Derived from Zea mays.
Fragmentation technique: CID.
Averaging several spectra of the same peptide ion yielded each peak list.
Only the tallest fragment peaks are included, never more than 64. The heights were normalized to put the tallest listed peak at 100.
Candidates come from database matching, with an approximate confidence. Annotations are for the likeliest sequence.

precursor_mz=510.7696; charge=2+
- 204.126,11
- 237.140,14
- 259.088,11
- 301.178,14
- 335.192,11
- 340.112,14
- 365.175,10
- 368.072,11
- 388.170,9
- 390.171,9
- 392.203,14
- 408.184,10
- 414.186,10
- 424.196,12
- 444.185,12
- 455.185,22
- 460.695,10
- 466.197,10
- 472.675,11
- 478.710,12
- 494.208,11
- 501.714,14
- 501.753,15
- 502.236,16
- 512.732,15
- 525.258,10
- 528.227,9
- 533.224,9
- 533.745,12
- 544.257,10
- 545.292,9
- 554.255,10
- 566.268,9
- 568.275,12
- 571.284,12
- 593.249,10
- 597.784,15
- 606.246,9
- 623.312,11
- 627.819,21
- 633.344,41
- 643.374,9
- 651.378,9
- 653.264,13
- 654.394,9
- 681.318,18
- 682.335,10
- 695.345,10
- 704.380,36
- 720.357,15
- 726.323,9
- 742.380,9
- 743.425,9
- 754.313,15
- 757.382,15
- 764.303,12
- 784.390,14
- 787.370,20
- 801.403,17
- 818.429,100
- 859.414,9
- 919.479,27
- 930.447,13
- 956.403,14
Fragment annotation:
* 335.192 = y3
* 633.344 = y6
* 704.380 = y7
* 818.429 = y8
* 919.479 = y9
* 388.170 = b4
* 787.370 = b8
* 801.403 = y8-NH3
* 501.753 = precursor-H2O++
* 502.236 = precursor-NH3++
Ranked matches:
- TTNAGQITSK, very strong, 99%
Molecular formula: C41H73N13O17
Monoisotopic mass: 1019.5247 Da
Residues the ladder does not order: G5-I7, S9-K10